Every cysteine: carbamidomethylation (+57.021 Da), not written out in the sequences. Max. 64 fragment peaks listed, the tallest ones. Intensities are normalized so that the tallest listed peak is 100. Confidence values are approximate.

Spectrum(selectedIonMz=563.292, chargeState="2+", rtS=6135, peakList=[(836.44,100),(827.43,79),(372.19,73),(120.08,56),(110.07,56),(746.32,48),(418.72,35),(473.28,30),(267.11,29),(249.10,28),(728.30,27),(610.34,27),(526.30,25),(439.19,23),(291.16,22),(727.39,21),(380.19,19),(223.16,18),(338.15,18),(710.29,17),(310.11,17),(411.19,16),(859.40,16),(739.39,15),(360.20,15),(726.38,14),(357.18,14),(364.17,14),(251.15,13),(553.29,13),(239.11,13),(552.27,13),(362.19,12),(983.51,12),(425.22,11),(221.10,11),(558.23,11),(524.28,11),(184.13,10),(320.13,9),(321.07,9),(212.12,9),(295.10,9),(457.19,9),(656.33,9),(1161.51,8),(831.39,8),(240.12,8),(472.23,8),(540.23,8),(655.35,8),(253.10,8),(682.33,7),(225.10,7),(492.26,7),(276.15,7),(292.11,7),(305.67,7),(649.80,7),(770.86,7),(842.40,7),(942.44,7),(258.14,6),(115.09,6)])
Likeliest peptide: AAFPEHLQGR [confident]
PTMs: none
Calculated monoisotopic mass: 1124.5727 Da
Cleavages seen: 6 of 9
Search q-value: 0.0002
Precursor neutral mass: 1124.569 Da
Fragment assignments:
m/z 110.07: immonium H
m/z 115.09: a(2)
m/z 120.08: immonium F
m/z 305.67: y(5)^2
m/z 360.20: y(3)
m/z 418.72: y(7)^2
m/z 473.28: y(4)
m/z 492.26: y(8)^2
m/z 610.34: y(5)
m/z 739.39: y(6)
m/z 836.44: y(7)
m/z 983.51: y(8)
Likely also present: FGDHTSTITAEHIEK (3+, m/z 562.61): y(4) 526.30, b(5) 558.23, y(5) 655.35, y(6) 726.38, y(7) 827.43, b(8) 859.40

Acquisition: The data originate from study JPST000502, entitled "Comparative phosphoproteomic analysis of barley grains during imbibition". Sample details: organism: Hordeum vulgare; strain: Golden Promise; material: embryo; extract: phosphopeptide enrichment (HAMMOC, titania). The proteins underwent trypsin digestion. For these measurements the instrument was TripleTOF 5600.